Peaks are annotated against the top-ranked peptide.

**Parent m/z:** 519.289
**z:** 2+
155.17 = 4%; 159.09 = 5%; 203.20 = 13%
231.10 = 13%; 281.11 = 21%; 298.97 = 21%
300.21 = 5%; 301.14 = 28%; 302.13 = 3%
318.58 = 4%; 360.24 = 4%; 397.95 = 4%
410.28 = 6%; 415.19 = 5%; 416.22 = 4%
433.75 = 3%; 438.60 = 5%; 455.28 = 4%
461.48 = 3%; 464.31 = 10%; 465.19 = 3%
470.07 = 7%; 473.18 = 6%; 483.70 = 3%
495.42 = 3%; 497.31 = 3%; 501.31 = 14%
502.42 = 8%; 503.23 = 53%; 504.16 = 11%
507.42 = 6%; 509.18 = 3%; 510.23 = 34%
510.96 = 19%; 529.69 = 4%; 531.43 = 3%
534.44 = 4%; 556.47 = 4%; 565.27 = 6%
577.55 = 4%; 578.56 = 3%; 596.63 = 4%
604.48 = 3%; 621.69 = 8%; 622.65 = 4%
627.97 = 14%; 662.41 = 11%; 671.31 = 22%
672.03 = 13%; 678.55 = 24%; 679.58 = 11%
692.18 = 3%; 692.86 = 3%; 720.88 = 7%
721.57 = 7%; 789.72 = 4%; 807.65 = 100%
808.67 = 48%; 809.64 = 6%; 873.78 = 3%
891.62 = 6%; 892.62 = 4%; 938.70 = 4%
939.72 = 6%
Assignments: y4 (464.31) | y5 +I (577.55) | y6 +T (678.55) | y7 +E (807.65) | y8 +M (938.70) | b2 +VM (231.10) | b3 +E (360.24) | b6 +TIF (721.57) | b8 +GL (891.62) | b5-18 (556.47) | a2 (203.20) | precursor-18^2+ (510.23) | y4 13C (465.19) | y6 13C (679.58) | y7 13C (808.67)
ID: VMETIFGLK
Chance of being right: 0.98
Molecular formula: C48H80N10O13S; Calculated mass: 1036.5627 Da; Share of listed intensity explained: 42%

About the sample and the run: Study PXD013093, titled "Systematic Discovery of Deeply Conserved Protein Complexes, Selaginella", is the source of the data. The sample derives from Selaginella moellendorffii. Recorded for this sample: run type: fraction series; material: green tissue; extract: native protein extract, size exclusion chromatography; fraction: SEC fraction 06. Digestion enzyme: trypsin. The mass spectrometer used for acquisition was Orbitrap Fusion Lumos. Low-resolution MS/MS; allow 0.5 m/z on fragment masses.